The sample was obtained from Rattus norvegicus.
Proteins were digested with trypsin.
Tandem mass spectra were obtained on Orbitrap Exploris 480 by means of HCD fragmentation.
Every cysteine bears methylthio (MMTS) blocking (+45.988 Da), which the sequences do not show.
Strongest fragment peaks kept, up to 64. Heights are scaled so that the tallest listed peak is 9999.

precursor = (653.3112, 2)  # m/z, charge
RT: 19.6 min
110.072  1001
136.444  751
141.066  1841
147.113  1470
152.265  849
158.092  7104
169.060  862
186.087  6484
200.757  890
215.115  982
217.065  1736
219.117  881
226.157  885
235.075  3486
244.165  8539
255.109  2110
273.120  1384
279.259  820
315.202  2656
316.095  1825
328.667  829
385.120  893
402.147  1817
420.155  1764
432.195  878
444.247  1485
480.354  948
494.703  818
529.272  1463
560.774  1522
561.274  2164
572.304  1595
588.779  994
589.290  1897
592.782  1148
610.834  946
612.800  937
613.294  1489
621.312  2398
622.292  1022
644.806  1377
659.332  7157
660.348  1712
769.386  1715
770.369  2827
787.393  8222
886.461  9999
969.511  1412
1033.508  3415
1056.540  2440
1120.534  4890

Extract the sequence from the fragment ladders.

In neutral form, the 2+ precursor at m/z 653.3112 has a mass of 1304.608 Da.

y series, C-terminal residue first, counted from water plus a proton (19.018):
y1 147.113: +128.095 = K
y2 244.165: +97.052 = P
y3 315.202: +71.037 = A
y4 444.247: +129.045 = E
y5 572.304: +128.057 = Q
y6 659.332: +87.028 = S
y7 787.393: +128.061 = Q
y8 886.461: +99.068 = V
y9 1033.508: +147.047 = M(+15.99)
y10 1120.534: +87.026 = S
Step from the final y ion to the whole peptide (MH+): 185.08 = a gap that may be A + N, or G + Q (this step gives no order)

b series from the N-terminal end, starting value H+ (1.007):
b2 186.087: +185.080 = a gap that may be A + N, or G + Q (this step gives no order)
b3 273.120: +87.033 = S
b4 420.155: +147.035 = M(+15.99)

Sequence with mass gaps: [185.080]SM(ox)VQSQEAPK.

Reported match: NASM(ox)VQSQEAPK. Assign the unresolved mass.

185.080 = NA (calculated 185.080)
Its calculated mass is 1304.603 Da, and the precursor gives 1304.608.

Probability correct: 0.99
Annotation: {"147.113": "y1", "244.165": "y2", "315.202": "y3", "444.247": "y4", "572.304": "y5", "659.332": "y6", "787.393": "y7", "886.461": "y8", "1033.508": "y9", "1120.534": "y10", "560.774": "y10++", "186.087": "b2", "273.120": "b3", "420.155": "b4", "226.157": "y2-H2O", "769.386": "y7-H2O", "770.369": "y7-NH3", "169.060": "b2-NH3", "255.109": "b3-H2O", "402.147": "b4-H2O", "158.092": "a2", "621.312": "precursor-CH4SO++", "644.806": "precursor-NH3++", "217.065": "int SM(ox)-H2O", "235.075": "int SM(ox)"}